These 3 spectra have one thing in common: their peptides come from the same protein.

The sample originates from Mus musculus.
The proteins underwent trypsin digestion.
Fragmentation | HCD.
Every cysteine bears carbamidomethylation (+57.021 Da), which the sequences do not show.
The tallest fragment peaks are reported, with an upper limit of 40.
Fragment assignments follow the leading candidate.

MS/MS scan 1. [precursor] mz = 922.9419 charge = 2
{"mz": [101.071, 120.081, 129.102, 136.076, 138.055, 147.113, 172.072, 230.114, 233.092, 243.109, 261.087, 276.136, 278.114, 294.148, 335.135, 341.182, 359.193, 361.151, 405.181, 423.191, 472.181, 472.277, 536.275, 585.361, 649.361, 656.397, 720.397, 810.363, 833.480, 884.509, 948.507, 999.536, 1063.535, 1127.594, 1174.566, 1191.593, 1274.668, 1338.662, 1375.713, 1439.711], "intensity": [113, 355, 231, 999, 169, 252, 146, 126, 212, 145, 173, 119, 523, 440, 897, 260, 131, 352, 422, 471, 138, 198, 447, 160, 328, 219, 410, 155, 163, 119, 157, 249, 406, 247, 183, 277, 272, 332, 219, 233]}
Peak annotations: 147.113 y1 | 294.148 y2 | 423.191 y3 | 536.275 y4 | 649.361 y5 | 720.397 y6 | 833.480 y7 | 948.507 y8 | 1063.535 y9 | 1191.593 y10 | 1338.662 y11 | 1439.711 y12 | 278.114 b2 | 335.135 b3 | 129.102 y1-H2O | 276.136 y2-H2O | 359.193 y3-CH4SO | 405.181 y3-H2O | 472.277 y4-CH4SO | 585.361 y5-CH4SO | 656.397 y6-CH4SO | 884.509 y8-CH4SO | 999.536 y9-CH4SO | 1127.594 y10-CH4SO | 1174.566 y10-NH3 | 1274.668 y11-CH4SO | 1375.713 y12-CH4SO | 261.087 b2-NH3 | 172.072 int NG | 230.114 int GAT | 243.109 int NGA | 101.071 imm. Q | 120.081 imm. F | 136.076 imm. Y
Proposed peptide: YNGATFQN(deam)DIALIEM(ox)K (near certain)

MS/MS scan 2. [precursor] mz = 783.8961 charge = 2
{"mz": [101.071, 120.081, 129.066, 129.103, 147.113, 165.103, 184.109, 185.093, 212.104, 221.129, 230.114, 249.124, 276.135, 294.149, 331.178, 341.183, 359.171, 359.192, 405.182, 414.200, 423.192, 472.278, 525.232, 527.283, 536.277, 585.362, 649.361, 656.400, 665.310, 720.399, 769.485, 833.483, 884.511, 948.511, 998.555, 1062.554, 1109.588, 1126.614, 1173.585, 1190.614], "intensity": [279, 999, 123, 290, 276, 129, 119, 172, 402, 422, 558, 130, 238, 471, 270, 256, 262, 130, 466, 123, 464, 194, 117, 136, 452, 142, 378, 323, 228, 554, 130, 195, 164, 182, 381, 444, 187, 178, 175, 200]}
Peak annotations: 147.113 y1 | 294.149 y2 | 423.192 y3 | 536.277 y4 | 649.361 y5 | 720.399 y6 | 833.483 y7 | 948.511 y8 | 1062.554 y9 | 1190.614 y10 | 129.066 b2 | 230.114 b3 | 129.103 y1-H2O | 359.192 y3-CH4SO | 405.182 y3-H2O | 472.278 y4-CH4SO | 585.362 y5-CH4SO | 656.400 y6-CH4SO | 769.485 y7-CH4SO | 884.511 y8-CH4SO | 998.555 y9-CH4SO | 1126.614 y10-CH4SO | 1173.585 y10-NH3 | 212.104 b3-H2O | 359.171 b4-H2O | 101.071 a2 | 221.129 int TF-CO | 249.124 int TF | 276.135 int FQ | 414.200 int NDIA | 120.081 imm. F
Proposed peptide: GATFQNDIALIEM(ox)K (near certain)

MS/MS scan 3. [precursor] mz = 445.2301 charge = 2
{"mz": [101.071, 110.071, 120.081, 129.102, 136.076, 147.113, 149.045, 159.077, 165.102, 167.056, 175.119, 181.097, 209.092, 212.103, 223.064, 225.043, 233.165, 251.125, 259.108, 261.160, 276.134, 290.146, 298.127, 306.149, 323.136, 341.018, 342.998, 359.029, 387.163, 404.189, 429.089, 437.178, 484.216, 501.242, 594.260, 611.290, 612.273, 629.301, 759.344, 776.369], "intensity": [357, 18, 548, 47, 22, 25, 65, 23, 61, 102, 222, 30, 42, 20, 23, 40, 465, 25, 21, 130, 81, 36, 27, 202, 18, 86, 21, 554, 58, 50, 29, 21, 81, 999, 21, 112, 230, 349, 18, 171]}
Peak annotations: 175.119 y1 | 290.146 y2 | 404.189 y3 | 501.242 y4 | 251.125 y4 2+ | 629.301 y5 | 776.369 y6 | 261.160 b2 | 387.163 y3-NH3 | 484.216 y4-NH3 | 611.290 y5-H2O | 612.273 y5-NH3 | 306.149 y5-H2O 2+ | 759.344 y6-NH3 | 233.165 a2 | 212.103 int PN | 276.134 int FQ | 101.071 imm. Q | 120.081 imm. F
Proposed peptide: LFQPNDR (near certain)

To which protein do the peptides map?
Complement factor I (Cfi, Q61129).

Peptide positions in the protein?
YNGATFQNDIALIEMK (441-456), GATFQNDIALIEMK (443-456), LFQPNDR (480-486).

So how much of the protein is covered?
That is 23 of 603 residues, so 4%.